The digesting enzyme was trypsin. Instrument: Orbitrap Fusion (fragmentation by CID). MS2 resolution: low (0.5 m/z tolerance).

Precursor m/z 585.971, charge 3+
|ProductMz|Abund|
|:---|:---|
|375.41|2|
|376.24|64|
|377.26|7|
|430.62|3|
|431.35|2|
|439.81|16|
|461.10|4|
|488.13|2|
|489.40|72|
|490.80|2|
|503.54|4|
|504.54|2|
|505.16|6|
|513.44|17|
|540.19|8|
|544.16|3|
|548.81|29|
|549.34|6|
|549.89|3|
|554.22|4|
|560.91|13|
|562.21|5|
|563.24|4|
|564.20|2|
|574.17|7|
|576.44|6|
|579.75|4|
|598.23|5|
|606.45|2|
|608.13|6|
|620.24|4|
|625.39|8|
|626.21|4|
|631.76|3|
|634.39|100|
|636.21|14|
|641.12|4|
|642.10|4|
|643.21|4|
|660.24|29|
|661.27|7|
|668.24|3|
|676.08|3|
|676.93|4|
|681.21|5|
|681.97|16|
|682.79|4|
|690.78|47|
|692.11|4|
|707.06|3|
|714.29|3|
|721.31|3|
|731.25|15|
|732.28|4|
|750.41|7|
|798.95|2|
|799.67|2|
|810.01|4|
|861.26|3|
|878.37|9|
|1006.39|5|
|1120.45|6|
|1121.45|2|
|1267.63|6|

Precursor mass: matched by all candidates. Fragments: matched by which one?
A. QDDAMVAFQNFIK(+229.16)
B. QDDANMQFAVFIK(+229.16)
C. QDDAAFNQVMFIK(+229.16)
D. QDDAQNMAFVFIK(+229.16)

A, i.e. QDDAMVAFQNFIK(+229.16). b and y ions that find a matching peak: 17 for A, 8 for B, 6 for C and 6 for D.

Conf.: 0.99
Fragment matches:
y1 376.24
y1 13C 377.26
b8²⁺ or y5²⁺ 439.81
y2 489.40
y6²⁺ 513.44
b5-NH3 544.16
y7²⁺ 548.81
b10²⁺ 560.91
b11-H2O²⁺ 625.39
b11²⁺ 634.39
y3 636.21
b6-NH3 643.21
b6 660.24
b6 13C 661.27
b12-H2O²⁺ 681.97
b12²⁺ 690.78
b7 731.25
b7 13C 732.28
y4 750.41
b8 878.37
b9 1006.39
b10 1120.45
b10 13C 1121.45
b11 1267.63